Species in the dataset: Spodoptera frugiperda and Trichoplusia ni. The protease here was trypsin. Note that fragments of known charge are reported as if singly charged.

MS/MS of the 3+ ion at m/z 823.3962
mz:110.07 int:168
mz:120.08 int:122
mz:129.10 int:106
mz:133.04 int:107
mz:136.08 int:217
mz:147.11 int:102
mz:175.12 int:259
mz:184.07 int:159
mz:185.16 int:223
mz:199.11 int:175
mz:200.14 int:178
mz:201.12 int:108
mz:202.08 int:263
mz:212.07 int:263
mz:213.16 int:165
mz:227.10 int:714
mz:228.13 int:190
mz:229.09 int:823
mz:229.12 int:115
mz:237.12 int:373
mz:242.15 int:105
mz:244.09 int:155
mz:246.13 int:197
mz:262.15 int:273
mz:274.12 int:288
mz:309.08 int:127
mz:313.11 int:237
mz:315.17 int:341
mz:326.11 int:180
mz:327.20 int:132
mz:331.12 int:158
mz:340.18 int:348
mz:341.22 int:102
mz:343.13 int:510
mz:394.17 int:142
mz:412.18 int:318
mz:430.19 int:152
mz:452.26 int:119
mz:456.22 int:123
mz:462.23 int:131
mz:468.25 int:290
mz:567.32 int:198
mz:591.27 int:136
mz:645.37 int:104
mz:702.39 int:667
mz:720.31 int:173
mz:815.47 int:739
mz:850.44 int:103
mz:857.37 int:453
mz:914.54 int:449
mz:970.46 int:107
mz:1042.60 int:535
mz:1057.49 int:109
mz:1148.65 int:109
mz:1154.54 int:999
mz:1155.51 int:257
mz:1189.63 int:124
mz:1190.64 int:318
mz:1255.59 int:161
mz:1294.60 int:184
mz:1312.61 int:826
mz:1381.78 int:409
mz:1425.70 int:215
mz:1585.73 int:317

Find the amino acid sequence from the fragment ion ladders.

The precursor sits at m/z 823.3962 with charge 3+, so the neutral mass is 2467.167 Da.

y ions: C-terminus first, starting mass water plus a proton (19.018):
y1 175.12: +156.10 = R
y2 262.15: +87.03 = S
y4 462.23: +200.08 = a gap that fits A + E (order open)
y5 591.27: +129.04 = E
y6 720.31: +129.04 = E
y7 857.37: +137.06 = H
y8 970.46: +113.09 = L/I
y9 1057.49: +87.03 = S
y10 1154.54: +97.05 = P
y11 1255.59: +101.05 = T
y12 1312.61: +57.02 = G
y13 1425.70: +113.09 = L/I
y14 1585.73: +160.03 = C(+57.02)
Between the last y ion and the whole peptide (MH+): 882.44 = a stretch of undetermined residues

b ions read from the N-terminal end; the starting point is a proton (1.007):
b2 229.09: +228.08 = a gap that fits M + P, or N + N (order open)
b3 343.13: +114.04 = N
b4 456.22: +113.09 = L/I

Across the two ladders, b 456.22 to the complement of y 1585.73: 427.23 = a stretch of undetermined residues

The steps fix (228.08 Da)NL(427.23 Da)C(+57.02)LGTPSLHEE(200.08 Da)SR, where a mass stands for residues that they leave open. Any L could be I.

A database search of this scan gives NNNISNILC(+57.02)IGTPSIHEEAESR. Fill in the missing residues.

228.08 Da is NN, whose residues add up to 228.086.
427.23 Da is SNIL, whose residues add up to 427.243.
200.08 Da is AE, whose residues add up to 200.080.
Total: 2467.176 Da calculated, 2467.167 Da from the precursor.

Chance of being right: 0.99
Fragment matches: 175.12 -> y1+, 262.15 -> y2+, 462.23 -> y4+, 591.27 -> y5+, 720.31 -> y6+, 857.37 -> y7+, 970.46 -> y8+, 1057.49 -> y9+, 1154.54 -> y10+, 1255.59 -> y11+, 1312.61 -> y12+, 1425.70 -> y13+, 1585.73 -> y14+, 229.09 -> b2+, 343.13 -> b3+, 456.22 -> b4+, 1294.60 -> y12-H2O+, 212.07 -> b2-NH3+, 326.11 -> b3-NH3+, 315.17 -> NIS internal, 341.22 -> NIL internal, 110.07 -> immonium H, 133.04 -> immonium C(cam)